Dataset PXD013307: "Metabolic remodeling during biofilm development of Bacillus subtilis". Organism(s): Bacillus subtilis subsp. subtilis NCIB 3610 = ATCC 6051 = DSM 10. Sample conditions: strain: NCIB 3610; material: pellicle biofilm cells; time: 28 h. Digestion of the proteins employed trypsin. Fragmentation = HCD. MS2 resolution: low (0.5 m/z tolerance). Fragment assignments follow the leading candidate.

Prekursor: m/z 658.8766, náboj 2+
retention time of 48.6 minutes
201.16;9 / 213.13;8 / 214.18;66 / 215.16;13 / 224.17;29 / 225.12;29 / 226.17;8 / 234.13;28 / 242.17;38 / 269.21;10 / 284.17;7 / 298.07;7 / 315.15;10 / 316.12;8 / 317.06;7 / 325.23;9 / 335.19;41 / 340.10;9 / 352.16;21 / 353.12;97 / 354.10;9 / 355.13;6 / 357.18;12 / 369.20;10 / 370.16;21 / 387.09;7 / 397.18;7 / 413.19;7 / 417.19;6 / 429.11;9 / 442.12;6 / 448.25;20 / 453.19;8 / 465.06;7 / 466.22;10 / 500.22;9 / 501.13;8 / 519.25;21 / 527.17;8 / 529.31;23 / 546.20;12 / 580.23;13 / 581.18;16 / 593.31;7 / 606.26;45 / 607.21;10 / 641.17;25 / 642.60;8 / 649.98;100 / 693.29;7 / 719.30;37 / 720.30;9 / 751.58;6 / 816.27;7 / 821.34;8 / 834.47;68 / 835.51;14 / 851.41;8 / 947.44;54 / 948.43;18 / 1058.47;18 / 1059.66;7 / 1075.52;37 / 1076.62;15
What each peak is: [(234.13, "y2 +SK"), (335.19, "y3 +T"), (448.25, "y4 +L"), (519.25, "y5 +A"), (606.26, "y6 +S"), (719.30, "y7 +L"), (834.47, "y8 +D"), (947.44, "y9 +L"), (1075.52, "y10 +Q"), (242.17, "b2 +QL"), (370.16, "b3 +Q"), (224.17, "b2-H2O"), (225.12, "b2-NH3"), (352.16, "b3-H2O"), (353.12, "b3-NH3"), (466.22, "b4-NH3"), (580.23, "b5-H2O"), (581.18, "b5-NH3"), (693.29, "b6-H2O"), (851.41, "b8-H2O"), (214.18, "a2"), (649.98, "parent-H2O++"), (354.10, "b3-NH3 13C"), (607.21, "y6 13C"), (720.30, "y7 13C"), (835.51, "y8 13C"), (948.43, "y9 13C"), (1076.62, "y10 13C")]
Putative peptide: QLQLDLSALTSK 99%
Modified residues: none
Chemical formula: C57H101N15O20
Backbone bonds with an ion: 9 of 11
Protein: Putative amidohydrolase YtcJ (ytcJ, O34355)
Protein's organism: Bacillus subtilis
Measured neutral mass: 1315.739 Da